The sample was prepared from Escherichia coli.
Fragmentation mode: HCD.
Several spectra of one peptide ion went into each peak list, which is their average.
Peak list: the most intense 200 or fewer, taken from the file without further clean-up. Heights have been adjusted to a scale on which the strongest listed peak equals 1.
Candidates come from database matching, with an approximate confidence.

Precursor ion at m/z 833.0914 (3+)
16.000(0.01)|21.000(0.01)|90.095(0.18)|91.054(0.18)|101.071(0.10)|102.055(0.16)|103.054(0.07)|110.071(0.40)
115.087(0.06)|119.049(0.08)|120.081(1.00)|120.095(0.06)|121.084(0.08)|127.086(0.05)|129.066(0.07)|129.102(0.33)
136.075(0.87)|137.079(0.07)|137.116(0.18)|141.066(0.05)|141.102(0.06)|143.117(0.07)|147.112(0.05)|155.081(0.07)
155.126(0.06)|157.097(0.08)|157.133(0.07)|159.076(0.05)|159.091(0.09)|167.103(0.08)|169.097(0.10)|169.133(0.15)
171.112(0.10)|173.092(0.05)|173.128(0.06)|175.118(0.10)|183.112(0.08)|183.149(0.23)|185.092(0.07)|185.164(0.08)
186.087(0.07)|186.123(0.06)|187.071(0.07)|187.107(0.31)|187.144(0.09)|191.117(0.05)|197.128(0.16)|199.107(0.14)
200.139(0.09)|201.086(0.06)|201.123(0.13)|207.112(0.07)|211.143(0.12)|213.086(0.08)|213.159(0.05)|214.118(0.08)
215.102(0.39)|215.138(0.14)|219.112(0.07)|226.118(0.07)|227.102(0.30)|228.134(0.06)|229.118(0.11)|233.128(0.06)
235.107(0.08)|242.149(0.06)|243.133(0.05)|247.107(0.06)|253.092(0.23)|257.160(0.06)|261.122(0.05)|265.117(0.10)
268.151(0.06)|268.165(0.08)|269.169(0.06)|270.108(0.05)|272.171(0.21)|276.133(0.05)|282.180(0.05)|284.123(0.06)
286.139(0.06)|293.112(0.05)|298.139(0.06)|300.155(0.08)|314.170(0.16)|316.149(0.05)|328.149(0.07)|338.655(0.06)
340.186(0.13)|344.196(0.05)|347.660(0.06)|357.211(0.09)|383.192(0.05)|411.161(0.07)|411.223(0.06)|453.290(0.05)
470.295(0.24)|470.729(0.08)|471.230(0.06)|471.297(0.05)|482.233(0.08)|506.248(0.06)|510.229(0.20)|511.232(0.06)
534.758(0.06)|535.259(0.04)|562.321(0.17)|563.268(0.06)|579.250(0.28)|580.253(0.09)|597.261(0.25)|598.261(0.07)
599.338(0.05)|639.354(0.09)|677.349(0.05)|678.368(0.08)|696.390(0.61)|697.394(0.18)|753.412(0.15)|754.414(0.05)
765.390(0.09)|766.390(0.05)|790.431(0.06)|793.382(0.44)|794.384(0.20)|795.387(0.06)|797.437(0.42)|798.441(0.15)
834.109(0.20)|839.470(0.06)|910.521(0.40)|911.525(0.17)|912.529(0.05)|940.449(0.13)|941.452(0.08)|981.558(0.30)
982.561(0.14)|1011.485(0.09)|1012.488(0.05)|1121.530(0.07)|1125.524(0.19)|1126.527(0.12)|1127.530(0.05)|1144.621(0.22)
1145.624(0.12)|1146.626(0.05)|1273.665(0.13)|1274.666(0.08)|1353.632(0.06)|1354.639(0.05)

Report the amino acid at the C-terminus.
That is arginine (R).

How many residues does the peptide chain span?
Its length is 24 residues.

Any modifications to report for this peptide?
Yes, record a heavy SILAC label on R24.

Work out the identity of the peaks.
357.211 (y3), 470.295 (y4), 599.338 (y5), 696.390 (y6), 797.437 (y7), 910.521 (y8), 981.558 (y9), 1144.621 (y10), 1273.665 (y11), 253.092 (b2), 411.161 (b4), 510.229 (b5), 597.261 (b6), 347.660 (b7^2), 793.382 (b8), 940.449 (b9), 470.729 (b9^2), 1011.485 (b10), 506.248 (b10^2), 534.758 (b11^2), 1125.524 (b12), 563.268 (b12^2), 1353.632 (b14), 268.165 (y2-H2O), 340.186 (y3-NH3), 579.250 (b6-H2O), 338.655 (b7-H2O^2), 482.233 (a5), 765.390 (a8), 101.071 (int. AG-CO), 129.066 (int. AG), 129.102 (int. GV-CO), 141.066 (int. TG-H2O), 155.081 (int. AT-H2O), 157.097 (int. GV), 159.076 (int. TG), 169.097 (int. VS-H2O), 169.133 (int. PV-CO), 171.112 (int. TP-CO), 173.092 (int. AT), 185.092 (int. SP), 186.087 (int. AGG), 187.107 (int. VS), 187.144 (int. IT-CO), 191.117 (int. FA-CO), 197.128 (int. PV), 199.107 (int. TP), 201.123 (int. VE-CO), 207.112 (int. YA-CO), 214.118 (int. GGV), 215.138 (int. IT), 219.112 (int. FA), 227.102 (int. PE), 229.118 (int. VE), 235.107 (int. YA), 243.133 (int. EI), 265.117 (int. EY-CO), 276.133 (int. FAG), 286.139 (int. GVE), 293.112 (int. EY), 314.170 (int. EIA), 328.149 (int. TPE), 344.196 (int. PVF), 411.223 (int. PEIA), 102.055 (immonium E), 110.071 (immonium H), 120.081 (immonium F), 136.075 (immonium Y), 121.084 (immonium F M+1), 137.079 (immonium Y M+1), 471.230 (b9^2 M+1), 471.297 (y4 M+1), 511.232 (b5 M+1), 535.259 (b11^2 M+1), 580.253 (b6-H2O M+1), 598.261 (b6 M+1), 697.394 (y6 M+1), 766.390 (a8 M+1), 794.384 (b8 M+1), 795.387 (b8 M+2), 798.441 (y7 M+1), 911.525 (y8 M+1), 912.529 (y8 M+2), 941.452 (b9 M+1), 982.561 (y9 M+1), 1012.488 (b10 M+1), 1126.527 (b12 M+1), 1127.530 (b12 M+2), 1145.624 (y10 M+1), 1146.626 (y10 M+2), 1274.666 (y11 M+1), 1354.639 (b14 M+1)

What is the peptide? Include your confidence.
HDTGVSPVFAGGVEYAITPEIATR(+10.01), near certain

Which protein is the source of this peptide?
Outer membrane protein A (ompA, P0A910), residues 136 to 159.